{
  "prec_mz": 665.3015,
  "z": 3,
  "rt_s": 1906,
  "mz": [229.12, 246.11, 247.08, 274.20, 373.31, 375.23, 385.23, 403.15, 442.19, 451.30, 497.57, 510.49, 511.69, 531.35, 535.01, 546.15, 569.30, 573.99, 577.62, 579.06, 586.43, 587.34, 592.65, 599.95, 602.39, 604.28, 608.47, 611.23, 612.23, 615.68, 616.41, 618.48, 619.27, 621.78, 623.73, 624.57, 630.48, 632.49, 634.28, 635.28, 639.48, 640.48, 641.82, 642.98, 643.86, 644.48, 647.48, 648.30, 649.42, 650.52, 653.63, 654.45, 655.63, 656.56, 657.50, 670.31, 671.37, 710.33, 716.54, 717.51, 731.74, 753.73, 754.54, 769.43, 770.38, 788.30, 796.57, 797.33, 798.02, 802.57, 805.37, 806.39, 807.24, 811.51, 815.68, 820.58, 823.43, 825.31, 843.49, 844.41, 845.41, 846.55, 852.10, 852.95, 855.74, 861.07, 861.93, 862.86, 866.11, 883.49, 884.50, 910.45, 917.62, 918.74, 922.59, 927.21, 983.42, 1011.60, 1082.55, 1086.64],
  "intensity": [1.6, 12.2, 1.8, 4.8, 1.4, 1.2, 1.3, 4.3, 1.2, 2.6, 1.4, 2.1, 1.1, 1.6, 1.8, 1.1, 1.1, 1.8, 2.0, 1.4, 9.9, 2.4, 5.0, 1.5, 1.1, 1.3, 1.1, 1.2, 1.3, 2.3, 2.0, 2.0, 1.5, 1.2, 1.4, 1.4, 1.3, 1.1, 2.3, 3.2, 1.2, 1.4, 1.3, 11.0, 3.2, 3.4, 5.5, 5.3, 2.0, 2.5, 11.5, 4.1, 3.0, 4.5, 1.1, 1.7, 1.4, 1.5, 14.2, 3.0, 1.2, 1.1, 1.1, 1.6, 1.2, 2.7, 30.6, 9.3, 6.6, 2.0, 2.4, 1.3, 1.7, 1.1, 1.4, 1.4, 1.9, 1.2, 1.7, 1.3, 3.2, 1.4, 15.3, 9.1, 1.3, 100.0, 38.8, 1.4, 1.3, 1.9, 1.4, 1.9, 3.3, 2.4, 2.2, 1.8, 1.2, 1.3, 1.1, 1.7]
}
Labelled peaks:
ion	m/z
y4	510.49
y9++	586.43
y10++	642.98
y11++	716.54
y12++	796.57
y14++	917.62
b3	403.15
b6-H2O	805.37
a2	246.11
b13-H2O++ or y13-H2O++	852.10
y13++ or b13++	861.07
b6-H2O M+1	806.39
Proposed peptide: C[Carbamidomethyl]IEC[Carbamidomethyl]FLC[Carbamidomethyl]QNVC[Carbamidomethyl]HVVR [99%]
Modified residues: carbamidomethylation on C1, carbamidomethylation on C4, carbamidomethylation on C7 and carbamidomethylation on C11; Calculated mass: 1992.8791 Da; Error: +1.8 ppm; Intensity explained: 47%; Bond coverage: 6 of 14; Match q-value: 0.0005; Observed mass: 1992.883 Da

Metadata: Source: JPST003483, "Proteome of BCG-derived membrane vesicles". Derived from Mycobacterium tuberculosis variant bovis BCG. Experimental condition: strain: BCG; material: membrane vesicles; extract: SDS-PAGE in-gel tryptic digest. Protein digestion was performed with trypsin. Spectra from LTQ Orbitrap Velos Pro. Fragment tolerance: 0.5 m/z.